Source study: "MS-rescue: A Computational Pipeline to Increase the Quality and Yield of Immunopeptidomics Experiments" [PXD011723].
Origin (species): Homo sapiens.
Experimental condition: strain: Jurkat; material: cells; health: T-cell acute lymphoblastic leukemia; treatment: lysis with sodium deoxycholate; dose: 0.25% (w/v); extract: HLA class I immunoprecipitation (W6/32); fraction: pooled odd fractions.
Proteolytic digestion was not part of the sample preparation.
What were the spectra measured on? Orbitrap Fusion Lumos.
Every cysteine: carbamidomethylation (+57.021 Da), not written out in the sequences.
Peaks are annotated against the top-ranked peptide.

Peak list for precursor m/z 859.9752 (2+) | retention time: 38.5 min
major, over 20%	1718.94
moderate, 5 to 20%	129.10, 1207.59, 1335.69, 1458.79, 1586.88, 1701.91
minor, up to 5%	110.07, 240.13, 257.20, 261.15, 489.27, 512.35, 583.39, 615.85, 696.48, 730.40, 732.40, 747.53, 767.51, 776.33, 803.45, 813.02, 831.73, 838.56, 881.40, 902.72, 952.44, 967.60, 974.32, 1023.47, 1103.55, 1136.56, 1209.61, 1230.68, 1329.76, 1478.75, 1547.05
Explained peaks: {"261.15": "y2 +KN", "489.27": "y4 +VE", "881.40": "y8", "952.44": "y9 +A", "1023.47": "y10 +A", "1136.56": "y11 +L", "1207.59": "y12 +A", "1335.69": "y13 +K", "732.40": "y14 2+ +K", "512.35": "b5", "583.39": "b6 +A", "696.48": "b7 +L", "767.51": "b8 +A", "838.56": "b9 +A", "1230.68": "b13", "615.85": "b13 2+", "1329.76": "b14 +V", "1458.79": "b15 +E", "1586.88": "b16 +K", "1718.94": "parent"}
First choice: AALKKALAAGGYDVEKN
Assignment confidence: 0.99
Elemental formula: C76H127N21O24
Monoisotopic mass: 1717.9363 Da
Precursor error: -0.3 ppm
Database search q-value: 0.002
Taxon: Homo sapiens
Neutral mass: 1717.936 Da